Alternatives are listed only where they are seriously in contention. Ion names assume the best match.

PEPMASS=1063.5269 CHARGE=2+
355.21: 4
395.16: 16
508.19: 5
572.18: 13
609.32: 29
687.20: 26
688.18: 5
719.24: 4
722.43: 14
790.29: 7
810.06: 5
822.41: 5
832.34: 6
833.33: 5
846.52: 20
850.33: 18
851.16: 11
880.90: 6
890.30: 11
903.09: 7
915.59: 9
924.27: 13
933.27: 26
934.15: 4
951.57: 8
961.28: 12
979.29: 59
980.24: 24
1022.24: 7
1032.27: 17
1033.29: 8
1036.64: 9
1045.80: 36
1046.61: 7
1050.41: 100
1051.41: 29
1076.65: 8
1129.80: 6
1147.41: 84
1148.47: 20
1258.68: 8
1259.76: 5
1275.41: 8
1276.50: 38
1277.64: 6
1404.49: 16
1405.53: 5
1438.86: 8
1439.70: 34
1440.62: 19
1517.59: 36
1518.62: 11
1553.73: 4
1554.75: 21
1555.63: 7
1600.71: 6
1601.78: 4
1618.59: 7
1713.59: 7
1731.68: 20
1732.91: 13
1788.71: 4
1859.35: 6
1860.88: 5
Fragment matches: y4 at 395.16, y5 at 508.19, y6 at 609.32, y7 at 722.43, y10 at 1076.65, y12 at 1276.50, y13 at 1439.70, y14 at 1554.75, y15++ at 846.52, y16++ at 890.30, y17++ at 933.27, b5 at 572.18, b6 at 687.20, b7 at 850.33, b8 at 979.29, b9 at 1050.41, b11 at 1275.41, b12 at 1404.49, b13 at 1517.59, b14 at 1618.59, b15 at 1731.68, b16 at 1788.71, y12-H2O at 1258.68, y16-H2O++ at 880.90, b7-H2O at 832.34, b8-H2O at 961.28, b9-H2O at 1032.27, b14-H2O at 1600.71, b15-H2O at 1713.59, a7 at 822.41, b10 or y11 at 1147.41, b6 iso1 at 688.18, b7 iso1 at 851.16, b8 iso1 at 980.24, b9-H2O iso1 at 1033.29, b9 iso1 at 1051.41, y12-H2O iso1 at 1259.76, y12 iso1 at 1277.64, b12 iso1 at 1405.53, y13 iso1 at 1440.62, b13 iso1 at 1518.62, y14 iso1 at 1555.63, b14-H2O iso1 at 1601.78
Top candidate: LFSSHDYEAPQEITLGANK(+6.02) [near certain, 99%]
Mods: a heavy SILAC label on K19
Formula: C88[13C]6H142N24O32
Calculated mass: 2125.0423 Da
Error: -1.4 ppm
Matched intensity: 81%
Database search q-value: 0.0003
From protein: Peptidyl-prolyl cis-trans isomerase FKBP10 (Fkbp10, Q61576)
Location: 415-433
Observed mass: 2125.039 Da

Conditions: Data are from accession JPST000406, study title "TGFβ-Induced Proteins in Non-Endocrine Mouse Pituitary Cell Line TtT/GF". Sample source (organism): Mus musculus. The sample: strain: TtT/GF; material: cultured cells; silac mix: vehicle (light) and TGFβ (heavy); fraction: fraction 5. Digestion enzyme: trypsin. For these measurements the instrument was LTQ Orbitrap. Fragment m/z values are accurate only to about 0.5.